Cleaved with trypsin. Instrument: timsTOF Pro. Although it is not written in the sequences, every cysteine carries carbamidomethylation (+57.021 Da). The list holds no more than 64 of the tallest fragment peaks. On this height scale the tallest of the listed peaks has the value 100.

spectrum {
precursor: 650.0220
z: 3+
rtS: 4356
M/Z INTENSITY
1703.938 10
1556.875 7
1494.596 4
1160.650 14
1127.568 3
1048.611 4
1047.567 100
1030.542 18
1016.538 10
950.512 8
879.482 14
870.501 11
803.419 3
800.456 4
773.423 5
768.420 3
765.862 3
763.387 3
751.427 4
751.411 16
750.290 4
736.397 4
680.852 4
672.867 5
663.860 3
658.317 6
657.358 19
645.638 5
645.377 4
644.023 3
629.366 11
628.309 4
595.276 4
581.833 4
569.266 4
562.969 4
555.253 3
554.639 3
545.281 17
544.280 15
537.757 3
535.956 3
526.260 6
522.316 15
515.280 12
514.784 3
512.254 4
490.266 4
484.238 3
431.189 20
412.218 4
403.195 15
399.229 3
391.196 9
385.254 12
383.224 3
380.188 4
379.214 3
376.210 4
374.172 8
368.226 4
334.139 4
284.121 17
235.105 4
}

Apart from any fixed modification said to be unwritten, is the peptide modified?
No modifications to list.

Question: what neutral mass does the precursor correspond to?
1947.044 Da = 3 × (m/z − 1.00728).

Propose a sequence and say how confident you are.
- MIPADFLIPAQTQHPIR 99%

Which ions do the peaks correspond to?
{"284.121": "PAD internal", "334.139": "ADF internal", "368.226": "y3-NH3", "376.210": "y6++", "385.254": "y3", "431.189": "PADF internal", "515.280": "y9-H2O++", "522.316": "y4", "526.260": "PAQTQ internal", "544.280": "PADFL internal", "644.023": "p-H2O+++", "657.358": "PADFLI internal", "751.427": "y6", "768.420": "y13++", "879.482": "y7", "950.512": "y8", "1030.542": "y9-NH3", "1047.567": "y9", "1160.650": "y10", "1703.938": "y15"}

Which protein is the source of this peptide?
Glucose-6-phosphate isomerase (gpia, A0A8C7PFP7, Oncorhynchus mykiss), residues 425 to 441 (shared; other genes: 2).

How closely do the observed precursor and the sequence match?
theoretical_mz=650.0206; error=+2.1 ppm.